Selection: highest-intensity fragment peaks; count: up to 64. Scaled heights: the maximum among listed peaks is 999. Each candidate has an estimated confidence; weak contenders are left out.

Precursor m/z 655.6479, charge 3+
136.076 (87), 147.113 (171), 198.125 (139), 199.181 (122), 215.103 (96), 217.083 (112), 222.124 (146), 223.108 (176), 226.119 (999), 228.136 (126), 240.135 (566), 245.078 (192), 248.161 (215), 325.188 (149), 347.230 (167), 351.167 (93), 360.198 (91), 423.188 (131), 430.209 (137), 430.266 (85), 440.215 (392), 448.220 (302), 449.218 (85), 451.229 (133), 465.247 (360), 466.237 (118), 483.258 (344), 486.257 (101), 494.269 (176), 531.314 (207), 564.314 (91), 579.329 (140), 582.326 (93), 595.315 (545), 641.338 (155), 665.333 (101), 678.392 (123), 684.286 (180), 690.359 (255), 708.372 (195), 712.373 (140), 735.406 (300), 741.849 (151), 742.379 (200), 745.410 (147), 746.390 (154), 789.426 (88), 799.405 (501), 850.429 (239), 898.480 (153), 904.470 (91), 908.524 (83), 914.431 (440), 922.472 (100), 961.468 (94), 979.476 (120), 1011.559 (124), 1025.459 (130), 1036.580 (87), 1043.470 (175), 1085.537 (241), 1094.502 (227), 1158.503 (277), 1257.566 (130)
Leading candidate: EKPQPQVDEDGFTM(+15.99)VTK
Chance of being right: 99%
Could also be: n/a
Chemical formula: C84H133N21O31S | Theoretical neutral mass: 1963.9197 Da | Error: +1.1 ppm | Matched intensity: 71% | Cleavages seen: 12 of 16 | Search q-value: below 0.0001 | From protein: Pre-rRNA-processing protein TSR2 (FUG_LOCUS55353, A0A4U9EFD7) | Position in protein: 213-229 | Order not fixed by the main ion series: E1-Q4, P5-Q6
Labelled peaks: {"147.113": "y1", "248.161": "y2", "347.230": "y3", "494.269": "y4", "595.315": "y5", "742.379": "y6", "799.405": "y7", "914.431": "y8", "1043.470": "y9", "1158.503": "y10", "1257.566": "y11", "741.849": "y13 2+", "483.258": "b4", "708.372": "b6", "922.472": "b8", "430.266": "y4-CH4SO", "531.314": "y5-CH4SO", "735.406": "y7-CH4SO", "850.429": "y8-CH4SO", "979.476": "y9-CH4SO", "1025.459": "y9-H2O", "1094.502": "y10-CH4SO", "240.135": "b2-H2O", "465.247": "b4-H2O", "690.359": "b6-H2O", "789.426": "b7-H2O", "198.125": "int PQ-CO", "215.103": "int VD", "217.083": "int DE-CO", "226.119": "int PQ", "228.136": "int QV", "245.078": "int DE", "325.188": "int PQV", "440.215": "int PQVD", "451.229": "int PQPQ", "684.286": "int PQVDED"}

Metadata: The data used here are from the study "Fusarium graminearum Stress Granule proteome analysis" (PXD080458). In terms of species, the sample is from Fusarium graminearum. The sample: extract: stress granule-enriched fraction. Cleaved with trypsin. Source instrument: Q Exactive.